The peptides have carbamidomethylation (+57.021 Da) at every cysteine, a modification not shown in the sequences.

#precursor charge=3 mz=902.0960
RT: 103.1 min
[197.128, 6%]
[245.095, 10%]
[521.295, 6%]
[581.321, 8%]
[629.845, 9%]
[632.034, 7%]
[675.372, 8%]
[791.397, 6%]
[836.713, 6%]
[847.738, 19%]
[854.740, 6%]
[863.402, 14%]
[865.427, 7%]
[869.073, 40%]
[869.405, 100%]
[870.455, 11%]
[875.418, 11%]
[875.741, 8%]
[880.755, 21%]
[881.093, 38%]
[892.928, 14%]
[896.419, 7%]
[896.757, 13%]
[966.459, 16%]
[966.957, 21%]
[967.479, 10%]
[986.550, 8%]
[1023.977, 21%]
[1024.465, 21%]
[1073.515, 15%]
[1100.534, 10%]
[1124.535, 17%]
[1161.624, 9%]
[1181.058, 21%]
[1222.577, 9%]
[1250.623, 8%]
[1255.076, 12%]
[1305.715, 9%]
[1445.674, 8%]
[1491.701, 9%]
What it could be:
#1 VPM(ox)NTVDFGHVTEEWRDLQSAEK, high
Formula: C117H178N32O40S; Theoretical neutral mass: 2703.2599 Da; Share of listed intensity explained: 61%; Bonds covered: 9 of 22; Organism: Mus musculus; Neutral mass: 2703.266 Da
Identified fragments:
[197.128, 6%] (b(2))
[245.095, 10%] (?)
[521.295, 6%] (?)
[581.321, 8%] (?)
[629.845, 9%] (?)
[632.034, 7%] (?)
[675.372, 8%] (y(6))
[791.397, 6%] (?)
[836.713, 6%] (y(21)^3)
[847.738, 19%] (?)
[854.740, 6%] (?)
[863.402, 14%] (?)
[865.427, 7%] (?)
[869.073, 40%] (y(22)^3)
[869.405, 100%] (y(22)^3+i)
[870.455, 11%] (?)
[875.418, 11%] (?)
[875.741, 8%] (?)
[880.755, 21%] (p-CH4SO^3)
[881.093, 38%] (p-CH4SO^3+i)
[892.928, 14%] (y(15)^2)
[896.419, 7%] (p-NH3^3)
[896.757, 13%] (p-NH3^3+i)
[966.459, 16%] (y(16)^2)
[966.957, 21%] (y(16)^2+i)
[967.479, 10%] (?)
[986.550, 8%] (?)
[1023.977, 21%] (y(17)^2)
[1024.465, 21%] (?)
[1073.515, 15%] (y(18)^2)
[1100.534, 10%] (?)
[1124.535, 17%] (?)
[1161.624, 9%] (?)
[1181.058, 21%] (y(20)^2)
[1222.577, 9%] (?)
[1250.623, 8%] (b(12)-CH4SO)
[1255.076, 12%] (?)
[1305.715, 9%] (?)
[1445.674, 8%] (?)
[1491.701, 9%] (y(12))

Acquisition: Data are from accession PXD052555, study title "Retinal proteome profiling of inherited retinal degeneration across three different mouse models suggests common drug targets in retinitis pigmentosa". The material is from Mus musculus. Sample details: material: retina; genotype: Pde6b rd10 homozygous; health: retinitis pigmentosa model; time: postnatal day 38; setting: dark rearing to postnatal day 28, then cyclic light rearing for 9 days; sex: male. For digestion, trypsin was used. Spectra were acquired by HCD fragmentation; the instrument was Q Exactive.